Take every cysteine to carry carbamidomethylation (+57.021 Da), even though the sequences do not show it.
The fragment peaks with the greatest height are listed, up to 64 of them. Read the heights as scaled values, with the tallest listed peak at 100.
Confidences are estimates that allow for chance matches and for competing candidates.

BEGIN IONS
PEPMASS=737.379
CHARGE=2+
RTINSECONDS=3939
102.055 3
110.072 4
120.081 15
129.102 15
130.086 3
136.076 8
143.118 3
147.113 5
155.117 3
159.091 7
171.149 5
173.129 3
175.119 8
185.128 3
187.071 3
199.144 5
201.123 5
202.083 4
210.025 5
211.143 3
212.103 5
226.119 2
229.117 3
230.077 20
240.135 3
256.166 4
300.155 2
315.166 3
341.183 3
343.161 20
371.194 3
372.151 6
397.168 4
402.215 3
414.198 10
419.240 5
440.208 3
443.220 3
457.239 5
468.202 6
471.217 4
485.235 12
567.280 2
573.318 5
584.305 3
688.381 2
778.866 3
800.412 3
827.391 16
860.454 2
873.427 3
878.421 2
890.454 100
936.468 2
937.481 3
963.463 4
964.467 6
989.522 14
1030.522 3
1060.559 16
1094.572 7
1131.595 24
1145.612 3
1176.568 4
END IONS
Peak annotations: 120.081 = imm F, 175.119 = y1, 185.128 = internal-IA, 201.123 = internal-DI-CO, 202.083 = a2, 229.117 = internal-DI, 230.077 = b2, 256.166 = internal-IAA, 300.155 = internal-DIA, 315.166 = a3, 341.183 = internal-PATA, 343.161 = b3, 371.194 = internal-DIAA, 397.168 = b4-NH3, 402.215 = y3-NH3, 414.198 = b4, 419.240 = y3, 457.239 = a5, 485.235 = b5, 567.280 = b6-NH3, 584.305 = b6, 873.427 = y8-NH3, 890.454 = y8, 989.522 = y9, 1060.559 = y10, 1131.595 = y11
Proposed sequence: NDIAAVPATAMPFR - 0.99
Elemental formula: C65H104N18O19S; Backbone bonds with an ion: 7 of 13; Protein's organism: Homo sapiens

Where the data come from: Sample: Homo sapiens. Sample conditions: material: lung tissue; clinical group: lung adenocarcinoma tumor; method: nanoLC-MS/MS, Q Exactive Plus, data-dependent, label-free. MS/MS fragmentation: HCD.